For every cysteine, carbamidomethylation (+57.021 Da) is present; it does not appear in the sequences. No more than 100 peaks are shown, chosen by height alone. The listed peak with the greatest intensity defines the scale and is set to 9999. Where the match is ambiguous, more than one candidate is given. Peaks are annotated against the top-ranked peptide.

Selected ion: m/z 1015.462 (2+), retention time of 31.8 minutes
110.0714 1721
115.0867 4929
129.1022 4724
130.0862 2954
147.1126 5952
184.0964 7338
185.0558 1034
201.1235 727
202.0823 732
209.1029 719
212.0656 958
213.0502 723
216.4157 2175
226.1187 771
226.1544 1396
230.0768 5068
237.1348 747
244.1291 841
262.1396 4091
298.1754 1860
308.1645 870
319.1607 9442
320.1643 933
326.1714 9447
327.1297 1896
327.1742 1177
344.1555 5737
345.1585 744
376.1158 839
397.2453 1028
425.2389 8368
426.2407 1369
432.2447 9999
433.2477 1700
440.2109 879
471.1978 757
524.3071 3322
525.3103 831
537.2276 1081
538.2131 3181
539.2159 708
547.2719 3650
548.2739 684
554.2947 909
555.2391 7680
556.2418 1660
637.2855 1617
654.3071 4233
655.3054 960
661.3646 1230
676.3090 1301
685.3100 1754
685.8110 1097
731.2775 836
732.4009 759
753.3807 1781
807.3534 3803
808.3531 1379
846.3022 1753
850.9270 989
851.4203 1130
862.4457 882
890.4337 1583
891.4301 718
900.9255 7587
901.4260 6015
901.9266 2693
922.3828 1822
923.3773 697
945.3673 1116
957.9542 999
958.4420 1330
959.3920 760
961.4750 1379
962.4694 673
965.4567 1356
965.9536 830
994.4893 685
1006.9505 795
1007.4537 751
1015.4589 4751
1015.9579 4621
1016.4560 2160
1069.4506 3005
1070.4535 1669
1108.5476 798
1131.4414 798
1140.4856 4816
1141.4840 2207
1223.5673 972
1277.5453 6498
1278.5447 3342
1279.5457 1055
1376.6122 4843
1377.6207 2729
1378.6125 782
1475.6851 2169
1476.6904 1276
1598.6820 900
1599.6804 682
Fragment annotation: y1 (147.1126), y2 (262.1396), y3 (319.1607), y4 (432.2447), y5 (547.2719), y6 (676.3090), y7 (807.3534), y8 (922.3828), y9 (1069.4506), y10 (1140.4856), y11 (1277.5453), y12 (1376.6122), y13 (1475.6851), y15^2+ (900.9255), y16^2+ (957.9542), b2 (230.0768), b3 (327.1297), b4 (555.2391), b5 (654.3071), b6 (753.3807), b7 (890.4337), b8 (961.4750), b9 (1108.5476), b10 (1223.5673), b13 (1598.6820), y1-H2O (129.1022), y1-NH3 (130.0862), y2-H2O (244.1291), b2-H2O (212.0656), b2-NH3 (213.0502), b4-H2O (537.2276), b4-NH3 (538.2131), b5-NH3 (637.2855), a2 (202.0823), a7 (862.4457), parent-NH3^2+ (1006.9505), parent^2+ (1015.4589), HA internal (209.1029), VH internal (237.1348), PK(+100.02)-CO internal (298.1754), PK(+100.02) internal (326.1714), DME internal (376.1158), PK(+100.02)V internal (425.2389), NPK(+100.02) internal (440.2109), HAFD internal (471.1978), PK(+100.02)VV internal (524.3071), PK(+100.02)VVH internal (661.3646), PK(+100.02)VVHA internal (732.4009), H immonium (110.0714), y3 isotope (320.1643), PK(+100.02) internal isotope (327.1742), PK(+100.02)V internal isotope (426.2407), y4 isotope (433.2477), PK(+100.02)VV internal isotope (525.3103), b4-NH3 isotope (539.2159), y5 isotope (548.2739), b4 isotope (556.2418), b5 isotope (655.3054), y7 isotope (808.3531), b7 isotope (891.4301), y15^2+ isotope (901.4260), y15^2+ 2nd isotope (901.9266), parent-NH3^2+ isotope (1007.4537), parent^2+ isotope (1015.9579), parent^2+ 2nd isotope (1016.4560), y9 isotope (1070.4535), y10 isotope (1141.4840), y11 isotope (1278.5447), y11 2nd isotope (1279.5457), y12 isotope (1377.6207), y12 2nd isotope (1378.6125), y13 isotope (1476.6904), b13 isotope (1599.6804)
Putative peptide: DNPK(+100.02)VVHAFDMEDLGDK (confident)
PTMs: succinylation on K4 | Matched intensity: 82% | Bonds covered: 16 of 16 | Source protein: CDGSH iron-sulfur domain-containing protein 1 (Cisd1, Q91WS0) | Location: 52-68 | Organism: Mus musculus | Observed mass: 2028.909 Da | Stretches of unproven order: none

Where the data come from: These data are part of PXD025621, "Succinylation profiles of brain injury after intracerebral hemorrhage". Sample origin: Mus musculus. The study asks how lysine succinylation of brain proteins changes after intracerebral hemorrhage in mice. Hemorrhage was induced by collagenase injection into the left striatum, with saline-injected sham controls. Brain tissue was taken 3 days later for label-free quantitative succinylproteomics, with three biological replicates per group. Experimental condition: strain: C57BL/6; material: brain tissue; treatment: sham (saline injection); time: 3 days after surgery; extract: succinyllysine-enriched peptides. Digestion enzyme: trypsin. For these measurements the instrument was Q Exactive HF and fragmentation was done by HCD.